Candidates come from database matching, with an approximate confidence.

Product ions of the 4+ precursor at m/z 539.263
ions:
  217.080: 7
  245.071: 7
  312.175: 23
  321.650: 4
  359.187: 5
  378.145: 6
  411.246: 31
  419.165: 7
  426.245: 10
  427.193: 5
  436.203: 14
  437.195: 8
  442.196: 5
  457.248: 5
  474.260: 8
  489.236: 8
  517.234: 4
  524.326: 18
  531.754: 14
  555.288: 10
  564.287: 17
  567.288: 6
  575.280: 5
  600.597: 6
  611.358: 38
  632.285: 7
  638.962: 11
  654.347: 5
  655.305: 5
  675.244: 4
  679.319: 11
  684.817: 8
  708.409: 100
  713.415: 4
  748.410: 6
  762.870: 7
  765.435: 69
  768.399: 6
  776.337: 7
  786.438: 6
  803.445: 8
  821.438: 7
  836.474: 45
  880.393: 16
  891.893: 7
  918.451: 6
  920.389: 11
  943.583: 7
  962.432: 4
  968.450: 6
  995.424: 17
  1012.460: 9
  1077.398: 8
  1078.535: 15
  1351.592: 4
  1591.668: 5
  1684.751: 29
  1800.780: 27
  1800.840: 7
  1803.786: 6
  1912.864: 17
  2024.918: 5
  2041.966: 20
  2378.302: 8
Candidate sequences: {"LKIDC(+57.02)RPYLDSNDKC(+57.02)TR": "very high, 99%"}
Chemical formula: C89H148N28O30S2 | Share of listed intensity explained: 23% | From protein: Serine protease inhibitor Kazal-type 10 (Spink10, Q8CAC8) | Protein's organism: Mus musculus | Order not shown by the fragments: L1-K2, P7-L9, S11-N12, C15-R17
Fragment ions:
y3 436.20
y4 564.29
y5 679.32
y7 880.39
y8 995.42
y11(2+) 684.82
y12(2+) 762.87
y13 1684.75
y14(3+) 600.60
y15 1912.86
b6 786.44
y3-NH3 419.17
y6-NH3 776.34
y11-NH3 1351.59
y14-NH3(2+) 891.89
y16-NH3(2+) 1012.46
int(PYLD) 489.24

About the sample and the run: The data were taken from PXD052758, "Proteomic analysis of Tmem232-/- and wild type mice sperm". The sample comes from Mus musculus. Sample details: material: sperm from caudal epididymis; time: 8 weeks old; multiplexed genotypes: Tmem232 knockout and wild type. Enzyme used for proteolysis: trypsin. Which instrument? timsTOF Pro. Multiply charged fragments may be listed at their singly charged m/z, since the data were charge-deconvoluted.